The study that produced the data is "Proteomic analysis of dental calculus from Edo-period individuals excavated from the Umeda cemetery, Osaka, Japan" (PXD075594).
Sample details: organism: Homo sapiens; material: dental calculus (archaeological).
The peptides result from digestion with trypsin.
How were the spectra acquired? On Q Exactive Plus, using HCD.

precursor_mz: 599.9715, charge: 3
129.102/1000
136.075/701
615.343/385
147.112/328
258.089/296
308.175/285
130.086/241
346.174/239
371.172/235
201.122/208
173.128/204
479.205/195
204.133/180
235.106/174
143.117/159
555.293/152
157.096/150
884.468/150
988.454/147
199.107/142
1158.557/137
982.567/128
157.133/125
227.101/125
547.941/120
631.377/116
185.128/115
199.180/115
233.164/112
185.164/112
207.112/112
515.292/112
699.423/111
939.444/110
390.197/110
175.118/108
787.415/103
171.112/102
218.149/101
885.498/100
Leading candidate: GVPC[Carbamidomethyl]LIAVEQ[Deamidated]DPKGEGK
Chance of being right: 0.85
PTMs: carbamidomethylation on C4 and deamidation on Q10; Formula: C77H128N20O27S; Error: -2.9 ppm; Precursor neutral mass: 1796.893 Da; Order not fixed by the main ion series: G1-V2, P3-I6, A7-V8, E9-D11, P12-K13, G14-E15
Matched peaks:
y1	147.11
y2	204.13
y4	390.20
y6	615.34
y6^2+	308.18
y9	988.45
y11	1158.56
y15^3+	547.94
b2	157.10
y1-NH3	130.09
a2	129.10
int. PC[Carbamidomethyl]L	371.17
int. PC[Carbamidomethyl]LIA	555.29